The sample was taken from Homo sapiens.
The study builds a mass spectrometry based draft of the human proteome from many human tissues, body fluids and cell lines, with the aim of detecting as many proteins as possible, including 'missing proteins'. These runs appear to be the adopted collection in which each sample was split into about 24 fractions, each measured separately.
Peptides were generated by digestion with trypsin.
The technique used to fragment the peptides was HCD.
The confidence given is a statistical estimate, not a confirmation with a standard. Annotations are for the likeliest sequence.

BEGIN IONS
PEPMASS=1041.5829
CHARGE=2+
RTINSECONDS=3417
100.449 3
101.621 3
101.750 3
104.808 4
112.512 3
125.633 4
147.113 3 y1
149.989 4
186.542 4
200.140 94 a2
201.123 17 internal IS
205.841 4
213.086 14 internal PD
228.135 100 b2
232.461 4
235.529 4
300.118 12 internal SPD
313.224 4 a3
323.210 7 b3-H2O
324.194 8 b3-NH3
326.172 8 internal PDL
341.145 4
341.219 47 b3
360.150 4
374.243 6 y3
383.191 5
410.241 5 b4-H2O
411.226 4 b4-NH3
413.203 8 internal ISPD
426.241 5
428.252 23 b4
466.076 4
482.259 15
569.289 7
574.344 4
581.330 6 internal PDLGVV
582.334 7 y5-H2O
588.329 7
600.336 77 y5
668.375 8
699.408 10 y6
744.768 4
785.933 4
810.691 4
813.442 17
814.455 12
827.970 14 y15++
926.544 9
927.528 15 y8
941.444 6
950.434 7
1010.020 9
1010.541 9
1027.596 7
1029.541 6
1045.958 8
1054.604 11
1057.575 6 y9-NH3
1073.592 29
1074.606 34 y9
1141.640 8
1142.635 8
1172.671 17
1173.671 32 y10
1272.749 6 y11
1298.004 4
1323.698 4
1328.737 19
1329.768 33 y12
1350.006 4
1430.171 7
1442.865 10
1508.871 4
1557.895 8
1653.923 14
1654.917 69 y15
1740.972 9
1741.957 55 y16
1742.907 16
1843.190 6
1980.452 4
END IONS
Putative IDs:
1. NLISPDLGVVFLN(+0.98)VPENLK, 95%
Mods: deamidation on N13 | Elemental formula: C96H156N22O29 | Theoretical neutral mass: 2081.1409 Da | Explained intensity: 65% | Backbone bonds with an ion: 12 of 18 | Protein's organism: Homo sapiens | Observed mass: 2081.151 Da